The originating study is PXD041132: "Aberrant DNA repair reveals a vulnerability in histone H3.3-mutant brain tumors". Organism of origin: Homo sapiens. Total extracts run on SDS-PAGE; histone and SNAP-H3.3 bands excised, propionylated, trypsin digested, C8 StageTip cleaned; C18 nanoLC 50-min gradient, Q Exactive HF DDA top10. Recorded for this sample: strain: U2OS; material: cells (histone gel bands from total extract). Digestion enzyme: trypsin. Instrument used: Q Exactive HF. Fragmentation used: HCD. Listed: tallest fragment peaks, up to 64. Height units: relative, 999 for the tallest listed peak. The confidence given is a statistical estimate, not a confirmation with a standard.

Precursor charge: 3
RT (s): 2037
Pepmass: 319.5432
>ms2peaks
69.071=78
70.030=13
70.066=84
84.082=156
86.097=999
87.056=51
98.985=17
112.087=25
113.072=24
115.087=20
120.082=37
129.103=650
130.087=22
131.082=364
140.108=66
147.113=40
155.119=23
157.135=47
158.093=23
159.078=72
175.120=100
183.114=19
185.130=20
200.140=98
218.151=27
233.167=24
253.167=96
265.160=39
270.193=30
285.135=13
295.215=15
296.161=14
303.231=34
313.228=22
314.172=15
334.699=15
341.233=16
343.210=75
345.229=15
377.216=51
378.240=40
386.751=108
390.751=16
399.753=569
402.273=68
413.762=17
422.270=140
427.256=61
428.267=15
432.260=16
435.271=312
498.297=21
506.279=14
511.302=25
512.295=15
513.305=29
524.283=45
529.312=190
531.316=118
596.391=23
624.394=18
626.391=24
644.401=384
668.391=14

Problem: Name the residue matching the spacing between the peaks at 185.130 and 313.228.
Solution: Measured gap 128.098 versus residue mass 128.095: a match to lysine (K).

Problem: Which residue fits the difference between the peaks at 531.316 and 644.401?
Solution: The gap comes to 113.085. The residue that fits is leucine or isoleucine (L/I), residue mass 113.084.

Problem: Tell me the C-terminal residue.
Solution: Lysine, K.

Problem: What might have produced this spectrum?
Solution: IAKLEK[Propionyl]AK - 90%

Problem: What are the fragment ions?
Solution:
  84.082 imm. K-NH3
  86.097 imm. L/I
  129.103 y1-H2O
  130.087 y1-NH3
  147.113 y1
  157.135 a2
  185.130 b2
  200.140 y2-H2O
  218.151 y2
  295.215 b3-H2O
  313.228 b3
  378.240 y6-NH3^2
  386.751 y6^2
  402.273 y3
  413.762 y7-NH3^2
  422.270 y7^2
  427.256 internal LEK[Propionyl]
  498.297 internal LEK[Propionyl]A
  513.305 y4-H2O
  531.316 y4
  626.391 y5-H2O
  644.401 y5

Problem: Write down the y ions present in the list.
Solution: y1, y2, y3, y4, y5, y6 and y7.